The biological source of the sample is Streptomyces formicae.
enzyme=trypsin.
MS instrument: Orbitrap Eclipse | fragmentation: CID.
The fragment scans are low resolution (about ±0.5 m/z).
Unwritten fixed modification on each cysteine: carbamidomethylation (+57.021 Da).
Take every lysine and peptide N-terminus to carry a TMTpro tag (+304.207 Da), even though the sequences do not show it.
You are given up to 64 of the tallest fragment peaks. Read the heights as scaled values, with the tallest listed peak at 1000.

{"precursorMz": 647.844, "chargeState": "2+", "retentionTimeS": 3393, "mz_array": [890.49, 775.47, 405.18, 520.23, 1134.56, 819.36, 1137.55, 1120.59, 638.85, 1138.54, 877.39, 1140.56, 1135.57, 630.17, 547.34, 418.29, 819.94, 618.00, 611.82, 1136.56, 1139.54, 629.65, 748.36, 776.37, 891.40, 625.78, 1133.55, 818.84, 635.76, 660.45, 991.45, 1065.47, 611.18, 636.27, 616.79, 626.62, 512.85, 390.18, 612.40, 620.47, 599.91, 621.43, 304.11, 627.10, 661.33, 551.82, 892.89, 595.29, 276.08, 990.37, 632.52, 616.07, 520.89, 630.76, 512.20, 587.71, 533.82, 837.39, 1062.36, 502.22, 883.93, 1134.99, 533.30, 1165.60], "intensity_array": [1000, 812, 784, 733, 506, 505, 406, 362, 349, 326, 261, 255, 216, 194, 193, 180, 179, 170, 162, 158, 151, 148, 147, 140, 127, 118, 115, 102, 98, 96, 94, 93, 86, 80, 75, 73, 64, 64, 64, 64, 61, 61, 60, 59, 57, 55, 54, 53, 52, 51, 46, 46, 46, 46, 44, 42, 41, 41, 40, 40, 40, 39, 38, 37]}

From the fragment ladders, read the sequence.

The precursor has m/z 647.844 and charge 2+, which gives a neutral mass of 1293.673 Da.

y ions, from the C-terminus, starting at water plus a proton (19.018):
y2 304.11: +285.09 = a gap, perhaps E + R, or V + W
y3 405.18: +101.07 = T
y4 520.23: +115.05 = D
y6 748.36: +228.13 = a gap, perhaps D + L/I, or E + V, or M + P, or N + N
y7 877.39: +129.03 = E
Between the last y ion and the whole peptide (MH+): 417.29 = L/I with the terminal +304.21

b ions in order from the N-terminus, measured from a proton (1.007):
b1 418.29: +417.28 = L/I with the terminal +304.21
b2 547.34: +129.05 = E
b3 660.45: +113.11 = L/I
b4 775.47: +115.02 = D
b5 890.49: +115.02 = D
b6 991.45: +100.96 = T
b7 1120.59: +129.14 = E
Taking water and the last b ion from MH+ leaves 156.08 = R

Peptide matched to the spectrum: IEIDDTER, computed mass 1293.674 Da. The masses do not tell L from I, so that choice is not read from the ladders.

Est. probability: 0.99
Fragment annotation: 890.49 = b(5), 775.47 = b(4), 405.18 = y(3), 520.23 = y(4), 1120.59 = b(7), 638.85 = prec-H2O++, 877.39 = y(7), 547.34 = b(2), 418.29 = b(1), 748.36 = y(6), 776.37 = b(4) M+1, 891.40 = b(5) M+1, 660.45 = b(3), 991.45 = b(6), 304.11 = y(2), 632.52 = a(3), 502.22 = y(4)-H2O